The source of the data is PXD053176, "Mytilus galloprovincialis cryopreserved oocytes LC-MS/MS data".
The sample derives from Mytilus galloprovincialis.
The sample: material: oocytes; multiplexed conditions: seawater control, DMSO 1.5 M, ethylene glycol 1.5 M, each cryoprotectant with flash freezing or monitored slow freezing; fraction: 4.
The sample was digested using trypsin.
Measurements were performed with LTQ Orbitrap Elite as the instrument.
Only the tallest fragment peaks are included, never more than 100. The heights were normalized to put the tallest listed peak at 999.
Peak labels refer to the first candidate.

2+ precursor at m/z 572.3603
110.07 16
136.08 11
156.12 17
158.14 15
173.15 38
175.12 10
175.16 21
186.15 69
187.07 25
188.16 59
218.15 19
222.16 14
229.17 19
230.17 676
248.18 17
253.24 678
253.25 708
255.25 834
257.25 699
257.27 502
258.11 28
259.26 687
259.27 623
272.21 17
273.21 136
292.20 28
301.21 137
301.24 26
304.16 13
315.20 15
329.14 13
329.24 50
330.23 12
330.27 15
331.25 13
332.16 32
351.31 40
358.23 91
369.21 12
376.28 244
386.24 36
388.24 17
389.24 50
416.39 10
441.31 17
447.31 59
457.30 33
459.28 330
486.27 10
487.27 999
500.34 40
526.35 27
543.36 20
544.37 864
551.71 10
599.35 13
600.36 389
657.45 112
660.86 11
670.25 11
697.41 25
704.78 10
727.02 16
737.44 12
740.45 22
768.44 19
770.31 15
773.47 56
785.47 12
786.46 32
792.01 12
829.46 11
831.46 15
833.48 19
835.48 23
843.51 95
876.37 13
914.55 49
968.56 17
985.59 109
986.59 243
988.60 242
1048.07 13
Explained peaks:
487.27  b3
544.37  y3
230.17  cleaved tag
600.36  b4
459.28  a3
376.28  y1
301.21  b1
273.21  a1
657.45  y4
843.51  y6
358.23  b2
447.31  y2
526.35  y3-H2O
697.41  b5
740.45  a6
768.44  b6
330.23  a2
Rank 1: (+229.16)-AGEIPAK(+229.16), probability 0.99
Modifications: a TMT 6/10/11-plex tag on the N-terminus and a TMT 6/10/11-plex tag on K7
Molecular formula: C46[13C]8H92N10[15N]2O14
Monoisotopic mass: 1142.7065 Da
Share of listed intensity explained: 39%
From protein: NADH dehydrogenase [ubiquinone] 1 beta subcomplex subunit 4 (MGAL_10B013006, A0A8B6D1E5)
Order not shown by the fragments: none